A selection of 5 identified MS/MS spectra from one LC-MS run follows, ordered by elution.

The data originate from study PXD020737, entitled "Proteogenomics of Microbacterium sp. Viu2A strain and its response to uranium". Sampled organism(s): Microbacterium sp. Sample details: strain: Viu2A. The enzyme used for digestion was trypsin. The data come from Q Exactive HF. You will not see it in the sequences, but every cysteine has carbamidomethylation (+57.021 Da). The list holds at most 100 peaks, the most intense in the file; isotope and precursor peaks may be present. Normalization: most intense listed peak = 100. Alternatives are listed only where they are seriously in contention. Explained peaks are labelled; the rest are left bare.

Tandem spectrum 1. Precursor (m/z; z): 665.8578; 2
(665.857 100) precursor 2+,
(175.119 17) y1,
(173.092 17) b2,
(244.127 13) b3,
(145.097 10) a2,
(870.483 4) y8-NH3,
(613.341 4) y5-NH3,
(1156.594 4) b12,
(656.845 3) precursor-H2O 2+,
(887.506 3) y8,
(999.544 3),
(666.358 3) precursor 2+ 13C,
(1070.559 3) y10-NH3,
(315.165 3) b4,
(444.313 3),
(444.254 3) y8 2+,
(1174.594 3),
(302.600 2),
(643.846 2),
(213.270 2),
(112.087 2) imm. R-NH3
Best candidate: TAAAEGTVGELRR
Confidence: 0.90
Other candidates: none close

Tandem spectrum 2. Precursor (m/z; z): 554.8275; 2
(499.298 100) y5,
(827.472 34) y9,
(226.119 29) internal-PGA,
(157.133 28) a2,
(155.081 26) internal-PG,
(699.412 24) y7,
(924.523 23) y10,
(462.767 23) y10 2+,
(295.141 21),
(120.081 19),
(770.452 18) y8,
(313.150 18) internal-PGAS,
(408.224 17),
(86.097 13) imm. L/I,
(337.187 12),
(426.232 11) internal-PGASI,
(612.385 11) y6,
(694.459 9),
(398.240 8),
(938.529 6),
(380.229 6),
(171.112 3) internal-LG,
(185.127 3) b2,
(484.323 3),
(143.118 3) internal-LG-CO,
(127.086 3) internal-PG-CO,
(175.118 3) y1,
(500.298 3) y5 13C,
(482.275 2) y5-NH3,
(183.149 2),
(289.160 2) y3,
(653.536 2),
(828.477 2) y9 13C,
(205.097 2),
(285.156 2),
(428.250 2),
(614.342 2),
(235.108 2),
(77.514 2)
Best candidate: AIPGASIPLGGR
Confidence: 0.99
Other candidates: none close

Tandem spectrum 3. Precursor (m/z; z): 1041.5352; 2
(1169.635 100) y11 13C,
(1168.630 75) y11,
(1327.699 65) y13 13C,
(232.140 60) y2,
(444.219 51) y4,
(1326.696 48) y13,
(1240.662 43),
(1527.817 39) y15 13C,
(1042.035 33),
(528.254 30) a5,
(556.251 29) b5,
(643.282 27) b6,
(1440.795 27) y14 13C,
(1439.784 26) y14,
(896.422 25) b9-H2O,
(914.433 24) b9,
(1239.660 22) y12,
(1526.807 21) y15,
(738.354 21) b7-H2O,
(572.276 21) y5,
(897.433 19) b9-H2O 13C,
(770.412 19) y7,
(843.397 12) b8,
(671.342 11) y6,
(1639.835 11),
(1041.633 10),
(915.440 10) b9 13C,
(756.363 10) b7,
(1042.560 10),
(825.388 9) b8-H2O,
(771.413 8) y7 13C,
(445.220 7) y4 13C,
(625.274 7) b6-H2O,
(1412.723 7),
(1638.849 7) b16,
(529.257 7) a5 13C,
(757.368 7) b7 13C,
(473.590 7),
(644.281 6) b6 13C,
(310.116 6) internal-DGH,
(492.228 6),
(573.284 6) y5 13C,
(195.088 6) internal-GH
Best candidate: VFDGHSLSAPTTVVVQPDGR
Confidence: 0.99
Other candidates: none close

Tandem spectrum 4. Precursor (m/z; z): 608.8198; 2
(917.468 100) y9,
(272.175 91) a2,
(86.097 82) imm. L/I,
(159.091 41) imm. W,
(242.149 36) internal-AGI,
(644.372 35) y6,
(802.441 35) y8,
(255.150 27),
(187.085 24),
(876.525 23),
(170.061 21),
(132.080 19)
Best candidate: WLDSAGIDLAR
Confidence: 0.90
Other candidates: none close

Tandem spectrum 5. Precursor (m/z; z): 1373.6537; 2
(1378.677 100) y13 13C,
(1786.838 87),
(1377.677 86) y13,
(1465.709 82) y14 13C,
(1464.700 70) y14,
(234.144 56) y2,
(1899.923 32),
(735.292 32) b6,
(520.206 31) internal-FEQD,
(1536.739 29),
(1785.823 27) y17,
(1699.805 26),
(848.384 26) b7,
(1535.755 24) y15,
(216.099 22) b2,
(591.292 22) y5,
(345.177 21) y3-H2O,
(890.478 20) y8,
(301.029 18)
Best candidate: SQFEQDILSYASPSTSDSIVDLESK
Confidence: 0.90
Other candidates: none close